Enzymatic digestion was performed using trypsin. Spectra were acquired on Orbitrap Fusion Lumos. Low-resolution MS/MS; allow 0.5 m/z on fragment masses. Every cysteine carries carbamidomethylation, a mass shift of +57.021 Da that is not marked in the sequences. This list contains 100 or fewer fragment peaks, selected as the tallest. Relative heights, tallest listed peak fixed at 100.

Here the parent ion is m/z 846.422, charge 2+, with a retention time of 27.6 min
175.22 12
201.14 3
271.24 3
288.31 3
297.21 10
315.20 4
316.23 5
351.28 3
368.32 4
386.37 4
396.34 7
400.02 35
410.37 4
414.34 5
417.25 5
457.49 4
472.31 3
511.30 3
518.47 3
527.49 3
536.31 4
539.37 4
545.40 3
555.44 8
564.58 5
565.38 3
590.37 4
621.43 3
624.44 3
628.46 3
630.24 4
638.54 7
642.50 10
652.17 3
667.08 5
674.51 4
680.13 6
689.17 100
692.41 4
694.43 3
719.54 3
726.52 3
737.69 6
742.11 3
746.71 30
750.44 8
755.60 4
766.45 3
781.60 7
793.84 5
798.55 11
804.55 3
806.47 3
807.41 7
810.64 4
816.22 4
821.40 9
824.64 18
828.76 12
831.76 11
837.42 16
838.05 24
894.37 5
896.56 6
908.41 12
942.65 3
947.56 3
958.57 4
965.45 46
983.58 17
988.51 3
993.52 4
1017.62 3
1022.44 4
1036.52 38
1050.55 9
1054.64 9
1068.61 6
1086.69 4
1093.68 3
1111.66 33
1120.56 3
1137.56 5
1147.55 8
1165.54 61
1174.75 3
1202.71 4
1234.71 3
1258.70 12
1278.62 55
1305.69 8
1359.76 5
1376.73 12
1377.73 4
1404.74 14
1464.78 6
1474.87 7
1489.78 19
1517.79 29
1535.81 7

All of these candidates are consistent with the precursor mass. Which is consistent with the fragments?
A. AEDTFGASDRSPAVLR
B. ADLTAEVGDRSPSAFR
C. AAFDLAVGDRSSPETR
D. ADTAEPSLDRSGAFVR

Candidate A: AEDTFGASDRSPAVLR. A count of matched b and y ions gives 25 for A, 4 for B, 6 for C and 6 for D.

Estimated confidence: 99%
Marked peaks:
m/z 175.22: y1+ +R
m/z 288.31: y2+ +L
m/z 555.44: y5+ +PAV
m/z 642.50: y6+ +S
m/z 798.55: y7+ +R
m/z 1376.73: y13+
m/z 689.17: y13++
m/z 746.71: y14++ +D
m/z 201.14: b2+ +AE
m/z 316.23: b3+ +D
m/z 417.25: b4+ +T
m/z 621.43: b6+ +FG
m/z 692.41: b7+ +A
m/z 894.37: b9+ +SD
m/z 1050.55: b10+ +R
m/z 1137.56: b11+ +S
m/z 1234.71: b12+ +P
m/z 1305.69: b13+ +A
m/z 1404.74: b14+ +V
m/z 1517.79: b15+ +L
m/z 271.24: y2-NH3+
m/z 624.44: y6-H2O+
m/z 781.60: y7-NH3+
m/z 896.56: y8-NH3+
m/z 983.58: y9-NH3+
m/z 1054.64: y10-NH3+
m/z 1111.66: y11-NH3+
m/z 1258.70: y12-NH3+
m/z 1359.76: y13-NH3+
m/z 1474.87: y14-NH3+
m/z 1120.56: b11-NH3+
m/z 750.44: b15-H2O++
m/z 536.31: a5+
m/z 1489.78: a15+
m/z 837.42: prec-H2O++
m/z 1377.73: y13+ iso1